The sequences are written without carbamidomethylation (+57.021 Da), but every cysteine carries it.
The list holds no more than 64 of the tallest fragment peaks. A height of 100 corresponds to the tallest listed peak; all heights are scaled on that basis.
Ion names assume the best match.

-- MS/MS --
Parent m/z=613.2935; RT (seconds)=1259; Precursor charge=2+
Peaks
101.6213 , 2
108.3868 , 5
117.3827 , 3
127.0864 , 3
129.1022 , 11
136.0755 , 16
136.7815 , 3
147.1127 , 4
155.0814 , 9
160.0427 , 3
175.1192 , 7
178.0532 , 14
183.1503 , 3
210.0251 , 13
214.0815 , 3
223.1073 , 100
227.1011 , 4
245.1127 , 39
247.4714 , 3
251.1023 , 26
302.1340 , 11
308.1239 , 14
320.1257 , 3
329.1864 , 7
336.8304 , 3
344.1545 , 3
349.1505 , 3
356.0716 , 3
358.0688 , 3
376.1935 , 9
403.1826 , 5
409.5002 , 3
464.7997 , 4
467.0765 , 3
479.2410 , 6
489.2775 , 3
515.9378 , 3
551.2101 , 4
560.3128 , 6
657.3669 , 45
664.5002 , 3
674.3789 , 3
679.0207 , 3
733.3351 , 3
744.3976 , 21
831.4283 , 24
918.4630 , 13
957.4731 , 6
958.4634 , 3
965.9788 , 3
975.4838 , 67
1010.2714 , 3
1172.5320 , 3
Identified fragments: y1 = 175.1192, y3 = 376.1935, y4 = 489.2775, y5 = 560.3128, y6 = 657.3669, y6++ = 329.1864, y7 = 744.3976, y8 = 831.4283, y9 = 918.4630, y10 = 975.4838, b2 = 251.1023, b3 = 308.1239, y10-H2O = 957.4731, y10-NH3 = 958.4634, y10-H2O++ = 479.2410, b6-H2O = 551.2101, a2 = 223.1073, imm Y = 136.0755
Top candidate: SYGSSSPALSNR, high, 99%
Molecular formula: C50H80N16O20 | Calculated monoisotopic mass: 1224.5735 Da | Precursor neutral mass: 1224.572 Da | Termini: one end was not made by the enzyme

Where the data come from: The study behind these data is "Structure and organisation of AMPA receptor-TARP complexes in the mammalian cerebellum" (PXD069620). The biological material was derived from Sus scrofa domesticus. Digestion protease: trypsin. Instrument: Q Exactive Plus (fragmentation by HCD).